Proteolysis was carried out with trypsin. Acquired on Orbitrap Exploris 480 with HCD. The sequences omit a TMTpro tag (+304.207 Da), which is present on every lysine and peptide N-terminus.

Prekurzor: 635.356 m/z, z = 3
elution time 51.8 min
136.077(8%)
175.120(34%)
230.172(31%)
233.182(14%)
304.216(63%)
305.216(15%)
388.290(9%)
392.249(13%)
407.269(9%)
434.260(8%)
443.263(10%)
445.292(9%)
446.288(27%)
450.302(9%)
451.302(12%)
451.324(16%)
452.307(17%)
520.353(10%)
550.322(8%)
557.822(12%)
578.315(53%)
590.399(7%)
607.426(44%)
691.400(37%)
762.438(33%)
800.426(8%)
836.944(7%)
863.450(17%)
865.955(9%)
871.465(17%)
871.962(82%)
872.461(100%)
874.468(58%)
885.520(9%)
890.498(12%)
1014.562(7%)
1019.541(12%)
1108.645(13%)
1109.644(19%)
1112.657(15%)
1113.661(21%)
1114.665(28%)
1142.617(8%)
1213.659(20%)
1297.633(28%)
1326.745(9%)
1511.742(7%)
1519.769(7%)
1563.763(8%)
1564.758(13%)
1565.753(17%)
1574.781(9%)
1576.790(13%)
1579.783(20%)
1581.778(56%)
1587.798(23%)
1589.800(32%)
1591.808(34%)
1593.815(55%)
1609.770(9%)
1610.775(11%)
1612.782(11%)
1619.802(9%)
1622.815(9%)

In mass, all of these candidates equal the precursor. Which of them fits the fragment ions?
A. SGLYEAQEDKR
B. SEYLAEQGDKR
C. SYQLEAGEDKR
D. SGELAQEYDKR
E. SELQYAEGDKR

The answer is D. b and y ions with a match: 5 for A, 5 for B, 5 for C, 16 for D and 7 for E.

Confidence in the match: 99%
Ions assigned:
y2²⁺	304.22
b3	578.32
y2	607.43
b4	691.40
y1	175.12
b5	762.44
b9	1297.63
y7	1213.66
tag ion	305.22
b1	392.25
b7	1019.54
b6	890.50
y4²⁺	443.26
y8	1326.75
y4	885.52
y6	1142.62
immonium Y	136.08
a3	550.32
y4-H2O²⁺	434.26
y2-NH3	590.40
y5	1014.56